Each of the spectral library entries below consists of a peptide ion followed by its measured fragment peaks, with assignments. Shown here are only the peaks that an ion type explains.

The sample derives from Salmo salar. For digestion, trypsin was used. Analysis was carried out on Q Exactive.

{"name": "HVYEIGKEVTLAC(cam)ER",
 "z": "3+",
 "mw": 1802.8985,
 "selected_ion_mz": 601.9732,
 "peak_mz": [175.119,186.124,209.140,237.134,265.117,293.113,300.155,315.167,382.187,400.194,447.167,464.191,469.739,478.748,529.239,535.229,642.321,648.313,699.346,749.360,848.429,959.465,977.471,1162.588],
 "rel": [19,23,77,61,10,19,11,8,15,8,8,13,11,11,28,43,17,41,18,100,60,9,48,17],
 "ann": ["y1","int GK","a2","b2","int YE-CO","int YE","int EIG","int GKE","b3-H2O","b3","y3-NH3","y3","b8-H2O^2+","b8^2+","b4","y4","b5","y5","b6","y6","y7","y8-H2O","y8","y10"]}
Reliability: 99%

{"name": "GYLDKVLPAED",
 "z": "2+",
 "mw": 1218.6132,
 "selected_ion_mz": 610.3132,
 "peak_mz": [193.097,221.092,245.077,298.140,334.124,413.167,431.178,456.282,544.259,753.414,771.426,789.465,886.449,999.543],
 "rel": [100,31,53,24,5,11,47,16,8,5,5,13,18,5],
 "ann": ["a2","b2","y2-H2O","int PAE","y3","y4-H2O","y4","int LDKV","y5","y7-H2O","y7","b7","y8","y9"]}
Reliability: 99%